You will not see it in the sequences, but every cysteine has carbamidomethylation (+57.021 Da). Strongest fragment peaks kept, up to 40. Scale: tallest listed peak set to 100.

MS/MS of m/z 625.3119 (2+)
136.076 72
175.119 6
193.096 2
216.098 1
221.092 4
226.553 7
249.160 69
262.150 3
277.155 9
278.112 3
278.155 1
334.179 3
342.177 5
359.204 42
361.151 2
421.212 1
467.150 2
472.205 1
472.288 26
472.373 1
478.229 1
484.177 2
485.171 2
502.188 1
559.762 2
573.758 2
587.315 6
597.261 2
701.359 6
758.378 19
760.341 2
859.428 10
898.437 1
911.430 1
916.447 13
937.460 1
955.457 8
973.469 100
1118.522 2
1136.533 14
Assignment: LYGGTGNDIPSR - confident, 99%
Modifications: none
Monoisotopic mass: 1248.6099 Da
Share of listed intensity explained: 94%
Bonds covered: 11 of 11
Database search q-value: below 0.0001
Protein: Fibronectin type-III domain-containing protein (Ferpe_1845, H9UEF3)
Organism: Fervidobacterium pennivorans
Order not fixed by the main ion series: none
Fragment assignments: {"136.076": "Y immonium", "175.119": "y1", "193.096": "internal YG-CO", "216.098": "internal GGT", "221.092": "internal YG", "249.160": "a2", "262.150": "y2", "277.155": "b2", "278.112": "internal YGG", "334.179": "b3", "342.177": "y3-NH3", "359.204": "y3", "421.212": "y8-H2O^2", "472.288": "y4", "478.229": "y10-H2O^2", "559.762": "y11-H2O^2", "587.315": "y5", "701.359": "y6", "758.378": "y7", "859.428": "y8", "898.437": "y9-H2O", "916.447": "y9", "955.457": "y10-H2O", "973.469": "y10", "1118.522": "y11-H2O", "1136.533": "y11"}

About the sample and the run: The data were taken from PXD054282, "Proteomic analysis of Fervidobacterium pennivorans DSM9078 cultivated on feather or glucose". Taxonomy: Fervidobacterium pennivorans DSM 9078. Recorded for this sample: strain: DSM 9078; genome: CP003260. The peptides come from proteins digested with trypsin. Spectra from Orbitrap Exploris 480.